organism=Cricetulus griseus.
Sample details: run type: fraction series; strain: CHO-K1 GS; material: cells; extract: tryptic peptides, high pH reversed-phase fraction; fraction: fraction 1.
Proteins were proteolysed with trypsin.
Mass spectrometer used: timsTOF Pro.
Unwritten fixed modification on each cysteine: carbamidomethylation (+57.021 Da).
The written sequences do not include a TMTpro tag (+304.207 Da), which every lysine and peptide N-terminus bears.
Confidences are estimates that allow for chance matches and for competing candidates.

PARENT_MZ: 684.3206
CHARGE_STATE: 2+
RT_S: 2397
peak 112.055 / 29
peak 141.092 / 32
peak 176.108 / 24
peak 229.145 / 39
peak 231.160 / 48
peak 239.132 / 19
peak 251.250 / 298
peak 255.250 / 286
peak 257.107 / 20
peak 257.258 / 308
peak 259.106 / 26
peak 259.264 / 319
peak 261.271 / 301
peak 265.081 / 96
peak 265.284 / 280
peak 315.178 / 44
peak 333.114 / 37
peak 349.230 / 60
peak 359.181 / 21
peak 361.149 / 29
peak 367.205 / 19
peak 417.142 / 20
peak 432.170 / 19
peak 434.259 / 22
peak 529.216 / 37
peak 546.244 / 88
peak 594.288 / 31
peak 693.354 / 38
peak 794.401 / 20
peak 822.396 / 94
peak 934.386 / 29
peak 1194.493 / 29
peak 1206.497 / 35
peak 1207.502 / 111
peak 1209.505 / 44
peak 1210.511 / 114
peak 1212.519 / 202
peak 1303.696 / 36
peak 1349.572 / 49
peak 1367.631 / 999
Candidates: {"ECVEPNCR": "55%"}
Observed mass: 1366.627 Da
Fragment annotation:
mz,ion
432.170,y3-17
434.259,b1
529.216,y4-17
546.244,y4
594.288,b2
693.354,b3
794.401,a4
822.396,b4
934.386,y7
1367.631,p